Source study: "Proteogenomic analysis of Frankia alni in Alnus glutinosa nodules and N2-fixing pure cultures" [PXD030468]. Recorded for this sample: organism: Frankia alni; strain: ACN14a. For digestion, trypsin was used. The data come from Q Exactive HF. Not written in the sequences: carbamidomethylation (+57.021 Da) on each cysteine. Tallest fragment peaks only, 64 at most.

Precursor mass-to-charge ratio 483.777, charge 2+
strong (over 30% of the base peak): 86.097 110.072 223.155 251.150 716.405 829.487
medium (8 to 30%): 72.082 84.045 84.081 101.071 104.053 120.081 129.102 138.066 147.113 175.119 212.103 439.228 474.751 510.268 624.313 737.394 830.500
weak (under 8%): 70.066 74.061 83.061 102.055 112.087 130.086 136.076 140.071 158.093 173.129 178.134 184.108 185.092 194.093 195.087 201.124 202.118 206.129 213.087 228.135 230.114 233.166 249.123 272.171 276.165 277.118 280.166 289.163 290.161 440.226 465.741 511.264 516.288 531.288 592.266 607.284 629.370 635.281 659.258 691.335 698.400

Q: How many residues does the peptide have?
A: The peptide is 8 residues long.

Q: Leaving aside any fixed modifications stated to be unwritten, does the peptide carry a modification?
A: None.

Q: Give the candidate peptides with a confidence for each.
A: HLSLQNVR (prob. 85%); alternatively HLSIQNVR (prob. 15%)

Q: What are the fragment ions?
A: 110.072 -> immonium H; 716.405 -> y6; 223.155 -> a2; 251.150 -> b2; 86.097 -> immonium L/I; 829.487 -> y7; 175.119 -> y1; 72.082 -> immonium V; 101.071 -> immonium Q; 84.045 -> immonium Q-NH3; 629.370 -> y5; 173.129 -> internal LS-CO; 158.093 -> y1-NH3; 290.161 -> b5++; 516.288 -> y4; 698.400 -> y6-H2O; 112.087 -> immonium R-NH3; 201.124 -> internal LS

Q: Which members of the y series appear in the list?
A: y1, y4, y5, y6 and y7.

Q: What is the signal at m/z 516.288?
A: The ion observed at m/z 516.288 is y4. It represents the last 4 residues (QNVR), charge 1+.

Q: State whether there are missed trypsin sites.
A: Zero missed sites.

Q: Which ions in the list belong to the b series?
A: b2 and b5.